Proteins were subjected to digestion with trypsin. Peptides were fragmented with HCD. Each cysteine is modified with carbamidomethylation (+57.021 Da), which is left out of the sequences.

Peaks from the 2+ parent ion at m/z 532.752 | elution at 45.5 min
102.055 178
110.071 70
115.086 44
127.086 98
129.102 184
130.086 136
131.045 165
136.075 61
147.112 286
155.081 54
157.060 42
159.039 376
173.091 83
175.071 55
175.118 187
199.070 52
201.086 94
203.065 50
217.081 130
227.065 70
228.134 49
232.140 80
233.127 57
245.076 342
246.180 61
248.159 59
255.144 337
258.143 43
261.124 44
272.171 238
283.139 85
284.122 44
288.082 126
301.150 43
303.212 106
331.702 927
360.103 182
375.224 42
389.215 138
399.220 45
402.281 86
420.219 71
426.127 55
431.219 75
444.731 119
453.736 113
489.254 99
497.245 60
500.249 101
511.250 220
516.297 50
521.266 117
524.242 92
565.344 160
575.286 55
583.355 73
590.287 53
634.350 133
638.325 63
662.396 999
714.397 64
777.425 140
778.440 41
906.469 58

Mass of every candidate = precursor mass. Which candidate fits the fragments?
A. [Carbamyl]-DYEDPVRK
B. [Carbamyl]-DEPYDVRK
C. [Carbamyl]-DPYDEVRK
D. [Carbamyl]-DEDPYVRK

Candidate D.

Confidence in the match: very high
Peak identities:
102.06  immonium E
129.10  y1-H2O
130.09  y1-NH3
131.05  a1
136.08  immonium Y
147.11  y1
159.04  b1
217.08  int(ED-CO)
227.07  int(ED-H2O)
233.13  int(PY-CO)
245.08  int(ED)
261.12  int(PY)
288.08  b2
303.21  y2
331.70  y5++
389.22  y6++
402.28  y3
444.73  y7-H2O++
453.74  y7++
524.24  p-NH3++
565.34  y4
662.40  y5
777.43  y6
906.47  y7